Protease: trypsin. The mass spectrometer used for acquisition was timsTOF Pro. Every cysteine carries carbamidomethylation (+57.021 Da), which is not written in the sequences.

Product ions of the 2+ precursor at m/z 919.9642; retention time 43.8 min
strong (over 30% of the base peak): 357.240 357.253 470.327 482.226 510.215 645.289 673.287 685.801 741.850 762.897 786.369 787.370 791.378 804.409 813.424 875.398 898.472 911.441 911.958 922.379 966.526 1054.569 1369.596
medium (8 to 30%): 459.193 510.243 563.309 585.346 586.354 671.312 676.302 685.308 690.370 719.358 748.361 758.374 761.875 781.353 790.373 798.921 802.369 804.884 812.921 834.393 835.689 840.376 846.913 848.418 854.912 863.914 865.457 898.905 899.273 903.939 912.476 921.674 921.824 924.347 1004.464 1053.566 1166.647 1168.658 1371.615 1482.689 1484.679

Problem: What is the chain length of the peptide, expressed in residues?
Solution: Peptide length = 16 residues.

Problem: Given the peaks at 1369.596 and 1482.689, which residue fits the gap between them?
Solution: The distance between the peaks is 113.093, which fits the residue mass of leucine or isoleucine (L/I), 113.084.

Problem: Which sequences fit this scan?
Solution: DVTGHYISPFHDIPLK, 99%

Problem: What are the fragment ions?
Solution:
y3	357.24
y4	470.33
y5	585.35
y8	966.53
y9	1053.57
y10	1166.65
y14^2+	812.92
b6	673.29
b7	786.37
b12	1369.60
b12^2+	685.31
b13	1482.69
b13^2+	741.85
b14^2+	790.37
b15^2+	846.91
y14-NH3^2+	804.41
b12-H2O^2+	676.30
a6	645.29
a7	758.37
prec-NH3^2+	911.44
int. TGHY	459.19
y14^2+ 13C	813.42

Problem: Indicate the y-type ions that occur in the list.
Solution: y3, y4, y5, y8, y9, y10 and y14.

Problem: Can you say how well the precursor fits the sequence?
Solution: Calculation gives m/z 919.9754, hence an error of -12.2 ppm.

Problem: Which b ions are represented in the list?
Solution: b6, b7, b12, b13, b14 and b15.

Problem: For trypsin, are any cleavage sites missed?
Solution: None.